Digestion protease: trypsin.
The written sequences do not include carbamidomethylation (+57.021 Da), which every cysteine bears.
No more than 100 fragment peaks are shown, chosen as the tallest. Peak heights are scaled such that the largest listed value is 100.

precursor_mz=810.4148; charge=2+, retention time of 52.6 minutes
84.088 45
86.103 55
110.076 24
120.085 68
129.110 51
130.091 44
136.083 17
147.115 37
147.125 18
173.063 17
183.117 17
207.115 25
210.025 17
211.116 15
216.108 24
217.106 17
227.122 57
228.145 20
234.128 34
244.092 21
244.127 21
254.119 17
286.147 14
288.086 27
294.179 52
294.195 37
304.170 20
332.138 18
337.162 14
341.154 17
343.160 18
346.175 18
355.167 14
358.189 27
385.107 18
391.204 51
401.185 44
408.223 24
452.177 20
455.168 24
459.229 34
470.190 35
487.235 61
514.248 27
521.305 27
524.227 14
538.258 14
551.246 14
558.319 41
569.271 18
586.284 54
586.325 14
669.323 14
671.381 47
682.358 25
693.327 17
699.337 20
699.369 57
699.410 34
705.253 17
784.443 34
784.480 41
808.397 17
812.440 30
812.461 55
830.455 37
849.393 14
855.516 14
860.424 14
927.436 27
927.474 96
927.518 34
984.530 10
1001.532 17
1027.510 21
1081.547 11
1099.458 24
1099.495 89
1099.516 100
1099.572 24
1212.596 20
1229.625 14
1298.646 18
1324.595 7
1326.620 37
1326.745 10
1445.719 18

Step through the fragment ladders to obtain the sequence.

The neutral mass is 1618.815 Da for the 2+ precursor at m/z 810.4148.

Series: y; read from: C-terminus; start: water plus a proton (19.018):
y1 147.115: +128.097 = K
y2 294.179: +147.064 = F
y3 408.223: +114.044 = N
y4 521.305: +113.082 = L/I
y ion 808.397: +287.092 = a stretch that the mass alone does not identify
Step from the final y ion to the whole peptide (MH+): 811.43 = a stretch that the mass alone does not identify

In the b series, reading runs from the N-terminus and begins at a proton (1.007):
b ion 358.189: +357.182 = a stretch that the mass alone does not identify
b ion 487.235: +129.046 = E
b ion 586.284: +99.049 = V
b ion 699.369: +113.085 = L/I
b ion 812.461: +113.092 = L/I
b ion 927.474: +115.013 = maybe D
b ion 1099.516: +172.042 = tentatively D + G, order unknown
b ion 1212.596: +113.080 = L/I
b ion 1326.620: +114.024 = N
MH+ less water exceeds the last b ion by 275.19, corresponding to a stretch that the mass alone does not identify

Partial sequence: (357.182 Da)EVLL(115.013 Da)(172.042 Da)LNFK. Mass does not tell L from I, so L stands for either.

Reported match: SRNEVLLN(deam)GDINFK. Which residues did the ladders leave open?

357.182 Da is SRN, whose residues add up to 357.176.
115.013 Da is N(deam), whose residues add up to 115.027.
172.042 Da is GD, whose residues add up to 172.048.
Peptide mass: 1618.831 Da (calculated).

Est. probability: 0.99
Ions assigned:
m/z 1099.516: b10
m/z 927.474: b8
m/z 487.235: b4
m/z 227.122: b2-NH3
m/z 699.369: b6
m/z 812.461: b7
m/z 586.284: b5
m/z 294.179: y2
m/z 129.110: Imm-R
m/z 391.204: y3-NH3
m/z 671.381: a6
m/z 130.091: y1-NH3
m/z 558.319: y10-H2O 2+
m/z 147.115: y1
m/z 1326.620: b12
m/z 470.190: b4-NH3
m/z 459.229: a4
m/z 358.189: b3
m/z 521.305: y4
m/z 682.358: b6-NH3
m/z 408.223: y3
m/z 1212.596: b11
m/z 569.271: b5-NH3
m/z 1298.646: a12
m/z 343.160: int. NEV
m/z 693.327: y6
m/z 808.397: y7
m/z 341.154: b3-NH3
m/z 1081.547: b10-H2O
m/z 984.530: b9